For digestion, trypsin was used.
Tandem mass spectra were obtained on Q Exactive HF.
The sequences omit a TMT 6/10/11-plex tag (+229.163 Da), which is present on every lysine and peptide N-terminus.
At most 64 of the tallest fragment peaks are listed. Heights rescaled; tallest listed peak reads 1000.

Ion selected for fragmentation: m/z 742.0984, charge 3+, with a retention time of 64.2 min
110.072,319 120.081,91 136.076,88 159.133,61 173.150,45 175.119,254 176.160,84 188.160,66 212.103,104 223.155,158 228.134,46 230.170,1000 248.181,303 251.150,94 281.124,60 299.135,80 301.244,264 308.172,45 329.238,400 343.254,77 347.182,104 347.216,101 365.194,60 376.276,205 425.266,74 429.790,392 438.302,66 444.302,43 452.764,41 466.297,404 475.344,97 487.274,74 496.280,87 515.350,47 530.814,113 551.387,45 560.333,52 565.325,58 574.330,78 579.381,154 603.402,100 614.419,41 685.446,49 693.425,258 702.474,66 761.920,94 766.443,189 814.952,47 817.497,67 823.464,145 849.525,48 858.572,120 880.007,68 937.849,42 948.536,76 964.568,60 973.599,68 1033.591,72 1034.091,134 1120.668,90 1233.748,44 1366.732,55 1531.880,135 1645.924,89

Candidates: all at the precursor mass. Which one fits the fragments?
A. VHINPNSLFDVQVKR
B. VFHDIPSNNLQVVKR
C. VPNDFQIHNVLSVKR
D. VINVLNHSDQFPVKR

A
Matched b and y ions per candidate: 20 for A, 6 for B, 3 for C and 3 for D.

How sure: 99%
Peak identities:
230.170,whole tag
466.297,b_2
329.238,b_1
429.790,y_5++
110.072,Imm-H
301.244,a_1
693.425,b_4
175.119,y_1
766.443,y_11++
223.155,HI-CO internal
579.381,b_3
823.464,y_12++
1531.880,y_11
858.572,y_5
212.103,NP internal
347.216,b_4++
251.150,HI internal
120.081,Imm-F
1120.668,y_7
1645.924,y_12
496.280,b_7++
299.135,PNS internal
948.536,y_14++
487.274,b_7-H2O++
880.007,y_13++
973.599,y_6
438.302,a_2
281.124,PNS-H2O internal
365.194,HIN internal
1366.732,b_10
515.350,y_2-NH3
814.952,y_12-NH3++
228.134,IN internal
551.387,a_3
1233.748,y_8
614.419,y_3-NH3
452.764,b_6++